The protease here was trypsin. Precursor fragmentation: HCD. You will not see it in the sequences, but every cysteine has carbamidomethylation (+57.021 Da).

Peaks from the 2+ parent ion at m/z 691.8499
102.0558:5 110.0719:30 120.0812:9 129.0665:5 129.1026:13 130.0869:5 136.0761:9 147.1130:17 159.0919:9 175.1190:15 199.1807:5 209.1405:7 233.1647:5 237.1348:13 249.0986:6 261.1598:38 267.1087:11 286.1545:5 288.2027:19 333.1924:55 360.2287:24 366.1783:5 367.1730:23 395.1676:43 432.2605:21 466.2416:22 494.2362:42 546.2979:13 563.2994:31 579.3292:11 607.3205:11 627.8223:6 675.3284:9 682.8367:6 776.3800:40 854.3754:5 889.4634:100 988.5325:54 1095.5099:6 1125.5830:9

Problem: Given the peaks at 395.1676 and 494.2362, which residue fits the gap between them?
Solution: The gap comes to 99.0686. The residue that fits is valine (V), residue mass 99.0684.

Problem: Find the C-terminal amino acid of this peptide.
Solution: That is arginine (R).

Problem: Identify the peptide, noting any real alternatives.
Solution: GAEHVITEEELR [0.99]

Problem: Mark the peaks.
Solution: {"175.12": "y1", "288.20": "y2", "675.33": "y5", "776.38": "y6", "889.46": "y7", "988.53": "y8", "1125.58": "y9", "563.30": "y9^2", "627.82": "y10^2", "129.07": "b2", "395.17": "b4", "494.24": "b5", "607.32": "b6", "367.17": "a4", "466.24": "a5", "579.33": "a6", "209.14": "internal HV-28", "237.13": "internal HV", "249.10": "internal EH-18", "267.11": "internal EH", "366.18": "internal EHV", "102.06": "imm E", "110.07": "imm H"}

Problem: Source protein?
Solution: Enoyl-[acyl-carrier-protein] reductase, mitochondrial (MECR, Q9BV79), residues 232 to 243.

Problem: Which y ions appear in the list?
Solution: y1, y2, y5, y6, y7, y8, y9 and y10.

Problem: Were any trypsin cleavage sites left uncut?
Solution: Missed sites: 0.